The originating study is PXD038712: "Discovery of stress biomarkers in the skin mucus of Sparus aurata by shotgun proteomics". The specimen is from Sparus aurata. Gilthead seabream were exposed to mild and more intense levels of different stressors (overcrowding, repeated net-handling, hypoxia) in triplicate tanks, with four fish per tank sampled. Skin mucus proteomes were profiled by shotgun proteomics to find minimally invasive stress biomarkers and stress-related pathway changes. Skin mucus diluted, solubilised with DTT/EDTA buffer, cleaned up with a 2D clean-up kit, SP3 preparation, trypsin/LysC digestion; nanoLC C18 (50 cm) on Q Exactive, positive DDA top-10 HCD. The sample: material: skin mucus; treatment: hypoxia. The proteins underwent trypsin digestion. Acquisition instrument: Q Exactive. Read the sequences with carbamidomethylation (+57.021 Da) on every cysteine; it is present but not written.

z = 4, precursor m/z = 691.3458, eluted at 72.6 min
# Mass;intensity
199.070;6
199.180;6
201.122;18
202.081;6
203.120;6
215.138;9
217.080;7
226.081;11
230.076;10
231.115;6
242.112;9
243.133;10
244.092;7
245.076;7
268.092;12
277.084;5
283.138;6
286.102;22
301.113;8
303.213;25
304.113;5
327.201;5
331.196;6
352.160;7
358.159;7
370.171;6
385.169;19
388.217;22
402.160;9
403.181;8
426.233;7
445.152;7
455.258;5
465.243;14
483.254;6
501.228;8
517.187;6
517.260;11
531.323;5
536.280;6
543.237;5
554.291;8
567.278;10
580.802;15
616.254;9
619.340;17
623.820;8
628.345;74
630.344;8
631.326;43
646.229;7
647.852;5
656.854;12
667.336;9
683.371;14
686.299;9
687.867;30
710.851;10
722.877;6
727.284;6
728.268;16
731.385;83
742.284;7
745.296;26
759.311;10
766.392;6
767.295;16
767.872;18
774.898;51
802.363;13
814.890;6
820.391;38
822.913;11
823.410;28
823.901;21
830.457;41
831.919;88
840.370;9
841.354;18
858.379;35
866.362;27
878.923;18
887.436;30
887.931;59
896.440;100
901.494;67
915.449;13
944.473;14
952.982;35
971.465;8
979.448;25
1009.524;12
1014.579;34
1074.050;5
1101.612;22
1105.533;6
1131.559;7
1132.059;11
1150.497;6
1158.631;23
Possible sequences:
1. VTDNADELIENSSLTSQREEIDRK: fairly confident
Monoisotopic mass: 2761.3366 Da
Mass error: +6.3 ppm
Matched intensity: 53%
Organism: Sparus aurata
Order taken from the database: V1-T2, D3-A5, S16-E20, I21-D22, R23-K24
Marked peaks:
199.070	TD-H2O internal
201.122	b2+
202.081	NS internal
215.138	LT internal
217.080	TD internal
226.081	EN-H2O internal
230.076	DN internal
243.133	EL internal
244.092	EN internal
245.076	DE internal
301.113	DNA internal
303.213	y2+
358.159	DEL internal
402.160	TDNA internal
501.228	b5+
531.323	y4+
580.802	y9++
616.254	b6+
631.326	y10++
687.867	y11++
722.877	y12-NH3++
727.284	b7-H2O+
728.268	b7-NH3+
731.385	y12++
745.296	b7+
766.392	y13-NH3++
774.898	y13++
822.913	y14-H2O++
823.410	y14-NH3++
831.919	y14++
840.370	b8-H2O+
841.354	b8-NH3+
858.379	b8+
887.436	y15-H2O++
887.931	y15-NH3++
896.440	y15++
944.473	y16-NH3++
952.982	y16++
971.465	b9+
1009.524	y17++
1074.050	y18++
1131.559	y19++
1132.059	y19++ 13C